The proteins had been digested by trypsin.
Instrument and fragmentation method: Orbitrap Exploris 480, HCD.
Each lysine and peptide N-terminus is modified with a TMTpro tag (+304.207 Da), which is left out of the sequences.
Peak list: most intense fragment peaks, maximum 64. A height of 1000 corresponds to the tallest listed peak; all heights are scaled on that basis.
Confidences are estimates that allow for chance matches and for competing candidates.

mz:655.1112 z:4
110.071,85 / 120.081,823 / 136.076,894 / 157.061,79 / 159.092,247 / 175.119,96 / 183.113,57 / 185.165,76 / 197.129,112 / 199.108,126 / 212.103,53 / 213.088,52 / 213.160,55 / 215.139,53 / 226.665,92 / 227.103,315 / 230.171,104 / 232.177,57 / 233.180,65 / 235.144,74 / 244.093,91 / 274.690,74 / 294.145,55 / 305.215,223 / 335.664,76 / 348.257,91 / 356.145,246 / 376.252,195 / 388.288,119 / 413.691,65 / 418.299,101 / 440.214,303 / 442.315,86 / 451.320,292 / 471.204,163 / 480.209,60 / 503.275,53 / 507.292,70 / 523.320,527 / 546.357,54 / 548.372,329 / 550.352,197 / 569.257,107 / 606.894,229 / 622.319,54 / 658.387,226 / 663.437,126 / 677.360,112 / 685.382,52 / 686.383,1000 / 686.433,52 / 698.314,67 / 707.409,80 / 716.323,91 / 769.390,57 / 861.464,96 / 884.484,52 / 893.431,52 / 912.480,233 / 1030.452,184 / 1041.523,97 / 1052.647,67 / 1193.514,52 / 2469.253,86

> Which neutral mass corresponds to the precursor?
2616.416 Da, obtained as 4 × (m/z − 1.00728).

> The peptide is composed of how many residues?
It contains 14 residues.

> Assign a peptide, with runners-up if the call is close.
C(diox)EFQDAYVLLSEKK [fairly high]

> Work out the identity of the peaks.
mz,ion
120.081,imm. F
136.076,imm. Y
305.215,intact tag
440.214,b1+
442.315,y2++
451.320,y1+
550.352,y4++
569.257,b2+
606.894,y5++
663.437,y6++
698.314,b3-H2O+
716.323,b3+
1030.452,b6+
1193.514,b7+

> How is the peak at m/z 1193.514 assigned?
The ion at m/z 1193.514 is b7+, corresponding to the first 7 residues (CEFQDAY), charge 1+.

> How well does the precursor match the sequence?
The calculated m/z is 655.1145, so the error is -5.1 ppm.

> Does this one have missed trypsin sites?
1, namely after K13.

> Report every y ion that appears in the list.
y1, y2, y4, y5 and y6.